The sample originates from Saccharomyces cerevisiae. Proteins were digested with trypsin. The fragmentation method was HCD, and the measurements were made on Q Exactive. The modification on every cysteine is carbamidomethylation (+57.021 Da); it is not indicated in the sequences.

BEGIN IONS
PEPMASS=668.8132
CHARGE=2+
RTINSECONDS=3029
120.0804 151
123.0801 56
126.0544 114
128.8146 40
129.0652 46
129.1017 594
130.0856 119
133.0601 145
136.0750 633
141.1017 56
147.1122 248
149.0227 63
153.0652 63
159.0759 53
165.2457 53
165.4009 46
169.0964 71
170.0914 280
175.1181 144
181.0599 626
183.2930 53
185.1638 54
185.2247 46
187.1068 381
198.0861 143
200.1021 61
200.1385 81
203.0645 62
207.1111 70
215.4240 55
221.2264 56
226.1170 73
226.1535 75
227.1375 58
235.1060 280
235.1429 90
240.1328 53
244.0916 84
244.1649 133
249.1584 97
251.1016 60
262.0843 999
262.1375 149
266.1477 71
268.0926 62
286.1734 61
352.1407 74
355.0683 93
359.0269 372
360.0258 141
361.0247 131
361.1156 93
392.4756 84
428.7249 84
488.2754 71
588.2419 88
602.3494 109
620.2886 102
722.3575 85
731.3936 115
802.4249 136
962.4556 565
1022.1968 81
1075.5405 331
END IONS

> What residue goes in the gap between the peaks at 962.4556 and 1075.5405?
A difference of 113.0849 is observed; it matches leucine or isoleucine (L/I), residue mass 113.0841.

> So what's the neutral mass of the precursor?
1335.612 Da, i.e. (m/z − 1.00728) × 2.

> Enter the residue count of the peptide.
11 residues long.

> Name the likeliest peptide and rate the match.
NM(ox)ICAENLLDK
Reliability: 0.99

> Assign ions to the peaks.
y_1 = 147.11, y_2 = 262.14, y_5 = 602.35, y_6 = 731.39, y_7 = 802.42, y_8 = 962.46, y_9 = 1075.54, b_2 = 262.08, y_1-H2O = 129.10, y_1-NH3 = 130.09, b_2-CH4SO = 198.09, internal CAE = 361.12